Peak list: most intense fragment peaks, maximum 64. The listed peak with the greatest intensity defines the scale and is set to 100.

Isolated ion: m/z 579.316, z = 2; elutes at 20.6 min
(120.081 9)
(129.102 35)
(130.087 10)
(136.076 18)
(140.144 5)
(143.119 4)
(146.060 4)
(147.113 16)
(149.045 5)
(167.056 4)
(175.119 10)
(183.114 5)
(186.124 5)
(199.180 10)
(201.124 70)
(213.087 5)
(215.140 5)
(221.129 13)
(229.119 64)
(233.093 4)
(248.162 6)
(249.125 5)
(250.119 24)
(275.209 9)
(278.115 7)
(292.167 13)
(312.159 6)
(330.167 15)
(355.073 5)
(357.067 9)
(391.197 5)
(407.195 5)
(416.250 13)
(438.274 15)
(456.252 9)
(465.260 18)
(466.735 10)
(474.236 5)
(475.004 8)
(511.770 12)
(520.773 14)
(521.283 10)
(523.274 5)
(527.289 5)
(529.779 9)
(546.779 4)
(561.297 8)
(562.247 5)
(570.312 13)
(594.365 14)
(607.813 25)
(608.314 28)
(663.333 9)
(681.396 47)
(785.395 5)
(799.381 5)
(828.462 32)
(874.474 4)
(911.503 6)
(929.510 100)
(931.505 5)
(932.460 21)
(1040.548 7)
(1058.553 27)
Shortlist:
  VETFSGVYKK: confident, 99%
Modified residues: none; Intensity explained: 66%; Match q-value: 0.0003; Protein's organism: Homo sapiens
Fragment annotation: y8 (929.510) | a2 (201.124) | b2 (229.119) | y6 (681.396) | y1-H2O (129.102) | y7 (828.462) | y9 (1058.553) | immonium Y (136.076) | y8²⁺ (465.260) | y1 (147.113) | y3 (438.274) | b3 (330.167) | y5 (594.365) | y9-H2O²⁺ (520.773) | int(YK) (292.167) | int(TF-CO) (221.129) | parent-H2O²⁺ (570.312) | y1-NH3 (130.087) | y9²⁺ (529.779) | immonium F (120.081) | y2 (275.209) | y8-H2O²⁺ (456.252) | y9-H2O (1040.548) | b3-H2O (312.159) | y8-H2O (911.503) | int(TF) (249.125) | int(FSGV) (391.197) | int(SGVY) (407.195)

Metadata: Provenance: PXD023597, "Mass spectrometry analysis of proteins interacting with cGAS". The sample comes from Homo sapiens. Proteins were subjected to digestion with trypsin. Fragment spectra were generated by HCD and measured on LTQ Orbitrap Elite.